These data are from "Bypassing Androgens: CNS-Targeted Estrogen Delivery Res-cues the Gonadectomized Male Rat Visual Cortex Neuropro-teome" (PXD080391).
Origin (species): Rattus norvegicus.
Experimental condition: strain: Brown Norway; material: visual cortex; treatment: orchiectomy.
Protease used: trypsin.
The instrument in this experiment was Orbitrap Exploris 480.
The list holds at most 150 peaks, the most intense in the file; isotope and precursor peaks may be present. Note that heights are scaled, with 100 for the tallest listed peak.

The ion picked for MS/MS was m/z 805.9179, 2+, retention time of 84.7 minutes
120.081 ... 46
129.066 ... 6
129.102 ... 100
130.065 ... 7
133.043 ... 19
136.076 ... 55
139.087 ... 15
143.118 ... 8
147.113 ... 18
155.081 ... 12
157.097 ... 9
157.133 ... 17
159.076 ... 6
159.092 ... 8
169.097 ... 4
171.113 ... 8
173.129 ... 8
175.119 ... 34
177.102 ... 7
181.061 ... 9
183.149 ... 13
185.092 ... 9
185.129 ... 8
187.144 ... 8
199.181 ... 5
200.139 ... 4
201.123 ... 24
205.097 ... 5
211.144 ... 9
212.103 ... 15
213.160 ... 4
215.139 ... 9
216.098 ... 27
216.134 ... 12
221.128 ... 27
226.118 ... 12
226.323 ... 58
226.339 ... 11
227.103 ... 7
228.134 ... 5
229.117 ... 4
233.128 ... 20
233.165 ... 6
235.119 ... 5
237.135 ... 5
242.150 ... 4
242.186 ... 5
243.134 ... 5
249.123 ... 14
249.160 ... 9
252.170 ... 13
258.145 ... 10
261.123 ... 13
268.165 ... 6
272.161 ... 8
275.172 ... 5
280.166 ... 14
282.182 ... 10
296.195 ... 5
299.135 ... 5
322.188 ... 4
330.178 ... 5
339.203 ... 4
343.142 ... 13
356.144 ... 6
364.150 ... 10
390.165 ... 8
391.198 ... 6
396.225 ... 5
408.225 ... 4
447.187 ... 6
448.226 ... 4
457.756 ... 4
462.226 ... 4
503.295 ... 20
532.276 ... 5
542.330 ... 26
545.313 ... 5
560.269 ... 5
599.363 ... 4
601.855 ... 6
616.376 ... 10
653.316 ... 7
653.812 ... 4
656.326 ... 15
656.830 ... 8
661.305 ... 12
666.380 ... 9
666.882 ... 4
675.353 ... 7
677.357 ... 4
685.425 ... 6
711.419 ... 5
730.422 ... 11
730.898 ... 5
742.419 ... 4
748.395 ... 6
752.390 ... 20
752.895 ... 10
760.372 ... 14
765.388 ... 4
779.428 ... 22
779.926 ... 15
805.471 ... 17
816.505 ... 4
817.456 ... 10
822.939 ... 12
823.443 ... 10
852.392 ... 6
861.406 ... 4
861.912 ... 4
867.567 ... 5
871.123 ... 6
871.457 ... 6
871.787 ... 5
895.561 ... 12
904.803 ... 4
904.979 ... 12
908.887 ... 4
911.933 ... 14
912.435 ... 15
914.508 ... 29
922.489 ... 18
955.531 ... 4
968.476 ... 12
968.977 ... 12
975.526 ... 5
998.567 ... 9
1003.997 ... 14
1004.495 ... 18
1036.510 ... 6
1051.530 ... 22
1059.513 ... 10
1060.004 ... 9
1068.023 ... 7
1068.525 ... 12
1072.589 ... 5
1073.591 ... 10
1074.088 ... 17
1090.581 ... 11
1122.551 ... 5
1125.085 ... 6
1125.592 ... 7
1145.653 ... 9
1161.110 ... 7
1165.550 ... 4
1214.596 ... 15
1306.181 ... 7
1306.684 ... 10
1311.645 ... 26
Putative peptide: LSVPYEGLYEALEK
Chance of being right: 99%
PTMs: none
Elemental formula: C75H115N15O24
Monoisotopic mass: 1609.8239 Da
Explained intensity: 21%
Bonds covered: 7 of 13
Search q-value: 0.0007
Species: Rattus norvegicus
Observed mass: 1609.821 Da
Matched peaks: y(1) +K = 147.113, y(6) = 752.390, y(8) +GL = 922.489, y(9) +E = 1051.530, y(10) +Y = 1214.596, y(11) +P = 1311.645, y(11)^2 = 656.326, b(2) +LS = 201.123, y(1)-18 = 129.102, y(2)-18 = 258.145, b(3)-18 = 282.182, a(2) = 173.129, Y immonium = 136.076, y(11)^2 13C = 656.830